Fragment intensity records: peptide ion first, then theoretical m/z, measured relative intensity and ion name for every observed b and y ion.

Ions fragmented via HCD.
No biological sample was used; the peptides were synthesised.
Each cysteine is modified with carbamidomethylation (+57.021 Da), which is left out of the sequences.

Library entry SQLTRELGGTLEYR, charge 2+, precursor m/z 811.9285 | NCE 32
175.119   66.75 y1
216.098   40.21 b2
338.182   100.00 y2
597.317   18.35 y10++
738.378   14.18 y6
795.400   38.28 y7
908.484   38.09 y8
1037.526   24.08 y9
1043.548   13.61 b10
1156.632   19.43 b11
1285.675   84.62 b12
1448.738   14.33 b13

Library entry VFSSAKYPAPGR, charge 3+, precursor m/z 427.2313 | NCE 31
165.100   2.78 y3++
175.119   8.51 y1
232.140   1.65 y2
247.144   11.98 b2
249.145   5.30 y5++
329.193   26.03 y3
330.677   1.22 y6++
334.176   0.91 b3
394.724   3.20 y7++
400.230   7.77 y4
430.243   1.80 y8++
440.732   0.84 b8++
473.759   3.39 y9++
492.245   0.99 b5
497.283   100.00 y5
517.275   17.40 y10++
553.287   0.85 b11++
590.809   10.03 y11++
620.340   0.49 b6
660.346   37.16 y6
783.404   1.85 b7
788.441   6.59 y7
859.478   2.95 y8
946.510   1.30 y9
1033.542   0.43 y10

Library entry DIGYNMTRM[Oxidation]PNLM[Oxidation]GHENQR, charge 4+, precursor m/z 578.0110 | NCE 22
229.118   9.22 b2
286.140   1.87 b3
476.221   0.58 b8++
539.252   2.17 y13+++
563.246   0.89 b5
582.933   2.59 y14+++
606.283   1.41 y10++
620.947   8.59 y15+++
675.301   6.16 y16+++
679.801   1.23 y11++
683.322   0.64 y5
694.309   100.00 y17+++
740.343   0.82 y6
930.917   0.55 y15++

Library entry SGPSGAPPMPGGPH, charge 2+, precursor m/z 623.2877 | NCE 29
156.077   100.00 y1
242.114   6.77 b3
253.130   7.79 y2
395.189   8.29 y8++
457.204   15.16 b6
464.225   20.57 y5
551.261   6.35 y12++
595.266   2.54 y6
692.318   6.63 y7
789.371   86.52 y8
860.408   4.00 y9
917.430   6.22 y10
1004.462   3.24 y11

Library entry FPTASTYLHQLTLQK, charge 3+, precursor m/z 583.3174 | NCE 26
147.113   10.28 y1
245.128   23.51 b2
275.171   5.34 y2
346.176   2.49 b3
365.727   1.64 y6++
417.213   2.20 b4
434.256   11.29 y7++
489.303   6.02 y4
509.753   7.77 b9++
572.330   1.83 y9++
573.783   6.66 b10++
602.387   6.19 y5
622.854   2.66 y10++
630.325   2.71 b11++
666.370   26.56 y11++
680.848   5.12 b12++
701.888   33.93 y12++
730.446   13.10 y6
737.390   2.38 b13++
752.412   100.00 y13++
800.938   37.75 y14++
867.505   11.00 y7
980.589   2.25 y8

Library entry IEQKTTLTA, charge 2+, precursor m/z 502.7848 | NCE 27
191.103   100.00 y2
243.134   89.16 b2
304.187   4.13 y3
371.193   11.08 b3
381.721   2.34 y7++
407.737   5.26 b7++
446.243   6.02 y8++
458.261   29.96 b8++
499.287   4.87 b4
506.282   2.81 y5
600.335   6.96 b5
634.377   24.07 y6
701.383   26.64 b6
762.436   97.07 y7
814.467   64.79 b7
891.478   55.96 y8
915.515   10.85 b8